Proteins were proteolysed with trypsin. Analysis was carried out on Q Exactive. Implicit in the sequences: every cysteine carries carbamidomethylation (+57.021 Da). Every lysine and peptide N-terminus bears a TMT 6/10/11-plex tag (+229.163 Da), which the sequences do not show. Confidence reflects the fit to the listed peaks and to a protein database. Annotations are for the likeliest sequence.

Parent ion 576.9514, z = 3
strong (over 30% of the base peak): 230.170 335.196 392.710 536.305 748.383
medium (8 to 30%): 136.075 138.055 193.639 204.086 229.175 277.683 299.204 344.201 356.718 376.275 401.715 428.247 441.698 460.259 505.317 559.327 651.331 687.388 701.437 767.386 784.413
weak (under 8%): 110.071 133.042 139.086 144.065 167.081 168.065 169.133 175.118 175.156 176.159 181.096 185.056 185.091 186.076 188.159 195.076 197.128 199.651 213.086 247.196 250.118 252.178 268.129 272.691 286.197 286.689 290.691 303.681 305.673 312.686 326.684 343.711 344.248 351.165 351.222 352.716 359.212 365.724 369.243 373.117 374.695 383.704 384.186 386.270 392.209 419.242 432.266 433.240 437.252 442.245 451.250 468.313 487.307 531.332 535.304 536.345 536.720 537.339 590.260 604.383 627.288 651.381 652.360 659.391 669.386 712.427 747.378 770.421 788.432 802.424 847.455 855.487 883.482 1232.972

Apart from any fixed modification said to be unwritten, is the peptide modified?
Yes. Modification entry: phosphorylation on S3.

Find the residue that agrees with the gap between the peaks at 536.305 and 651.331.
Spacing 115.026 -> aspartate (D), residue mass 115.027.

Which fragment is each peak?
392.710 = b5-H3PO4++ | 230.170 = whole tag | 335.196 = b4-H3PO4++ | 536.305 = y2+ | 748.383 = y4+ | 651.331 = y3+ | 376.275 = y1+ | 784.413 = b5-H3PO4+ | 441.698 = b5++ | 277.683 = b3-H3PO4++ | 193.639 = b1++ | 213.086 = int(PD) | 374.695 = y4++ | 169.133 = int(VP-CO) | 185.091 = int(PD-CO) | 386.270 = b1+ | 442.245 = b6-H3PO4++ | 384.186 = b4++ | 669.386 = b4-H3PO4+ | 847.455 = y5+ | 468.313 = b2-NH3+ | 883.482 = b6-H3PO4+ | 133.042 = imm C(cam) | 197.128 = int(VP) | 373.117 = int(PDC)

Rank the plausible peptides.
{"RVS(ph)DDVPDCK": "99%"}

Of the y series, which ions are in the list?
y1, y2, y3, y4 and y5.